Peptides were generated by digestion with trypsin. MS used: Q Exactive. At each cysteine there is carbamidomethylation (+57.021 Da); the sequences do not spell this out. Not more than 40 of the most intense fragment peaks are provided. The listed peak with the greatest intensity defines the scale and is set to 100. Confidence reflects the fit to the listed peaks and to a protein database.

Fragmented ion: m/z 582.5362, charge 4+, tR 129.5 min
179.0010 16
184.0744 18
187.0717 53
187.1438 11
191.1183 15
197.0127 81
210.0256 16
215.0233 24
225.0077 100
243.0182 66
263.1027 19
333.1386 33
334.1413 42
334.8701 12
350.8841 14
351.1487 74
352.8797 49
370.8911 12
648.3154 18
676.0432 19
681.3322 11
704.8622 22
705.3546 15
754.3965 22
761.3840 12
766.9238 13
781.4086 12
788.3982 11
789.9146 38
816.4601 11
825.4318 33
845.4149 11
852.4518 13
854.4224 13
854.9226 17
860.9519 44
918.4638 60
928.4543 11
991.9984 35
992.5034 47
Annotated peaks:
m/z 648.3154: y12(2+)
m/z 704.8622: y13(2+) +L
m/z 754.3965: y14(2+) +V
m/z 789.9146: y15(2+) +A
m/z 825.4318: y16(2+) +A
m/z 860.9519: y17(2+) +A
m/z 918.4638: y18(2+) +D
m/z 991.9984: y19(2+) +F
m/z 187.0717: b2 +GE
m/z 334.1413: int. AFD
m/z 992.5034: y19(2+) isotope
Top hit: GESAFDAAAVLAALTALNDNVQK with a calcium ion in place of two protons (+37.947 Da) (unlocalised) (weak)
Measured neutral mass: 2326.116 Da